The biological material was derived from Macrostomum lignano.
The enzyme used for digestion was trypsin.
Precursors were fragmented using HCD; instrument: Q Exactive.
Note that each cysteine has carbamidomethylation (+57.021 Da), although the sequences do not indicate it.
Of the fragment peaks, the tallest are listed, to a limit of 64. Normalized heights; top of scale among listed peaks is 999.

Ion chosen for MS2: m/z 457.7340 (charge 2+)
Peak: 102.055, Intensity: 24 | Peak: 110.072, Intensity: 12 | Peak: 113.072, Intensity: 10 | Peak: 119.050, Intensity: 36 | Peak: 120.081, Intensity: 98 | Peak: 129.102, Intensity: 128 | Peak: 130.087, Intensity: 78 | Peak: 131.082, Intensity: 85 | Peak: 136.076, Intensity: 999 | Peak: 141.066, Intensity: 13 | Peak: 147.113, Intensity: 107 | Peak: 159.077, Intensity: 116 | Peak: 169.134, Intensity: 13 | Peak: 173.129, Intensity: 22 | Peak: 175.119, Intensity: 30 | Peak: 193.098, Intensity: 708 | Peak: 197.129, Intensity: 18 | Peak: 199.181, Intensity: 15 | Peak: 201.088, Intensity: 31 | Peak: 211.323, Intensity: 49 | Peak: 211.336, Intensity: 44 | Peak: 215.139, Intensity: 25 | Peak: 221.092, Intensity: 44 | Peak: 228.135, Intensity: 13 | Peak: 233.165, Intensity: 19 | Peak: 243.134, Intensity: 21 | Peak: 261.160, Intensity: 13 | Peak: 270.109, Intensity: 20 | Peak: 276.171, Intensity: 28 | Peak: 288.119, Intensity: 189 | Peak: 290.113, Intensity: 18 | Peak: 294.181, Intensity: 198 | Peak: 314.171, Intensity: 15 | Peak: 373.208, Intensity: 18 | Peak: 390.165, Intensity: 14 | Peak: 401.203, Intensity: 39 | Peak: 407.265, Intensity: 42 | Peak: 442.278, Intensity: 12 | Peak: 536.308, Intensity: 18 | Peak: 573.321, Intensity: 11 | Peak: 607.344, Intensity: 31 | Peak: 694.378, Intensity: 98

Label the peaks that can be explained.
y1 +K (147.113); y2 +F (294.181); y3 +I (407.265); y4 +E (536.308); y5 +A (607.344); y6 +S (694.378); b2 +GY (221.092); y1-H2O (129.102); y1-NH3 (130.087); y2-H2O (276.171); b3-H2O (290.113); a2 (193.098); SA-CO internal (131.082); SA-H2O internal (141.066); SA internal (159.077); AE internal (201.088); EI-CO internal (215.139); IF-CO internal (233.165); EI internal (243.134); IF internal (261.160); SAE-H2O internal (270.109); SAE internal (288.119); AEI internal (314.171); SAEI internal (401.203); immonium E (102.055); immonium F (120.081); immonium Y (136.076)

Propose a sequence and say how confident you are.
GYSAEIFK
Est. probability: 99%

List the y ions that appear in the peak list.
y1, y2, y3, y4, y5 and y6.

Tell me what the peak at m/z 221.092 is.
m/z: 221.092 | Ion: b2 | Description: the first 2 residues (GY), charge 1+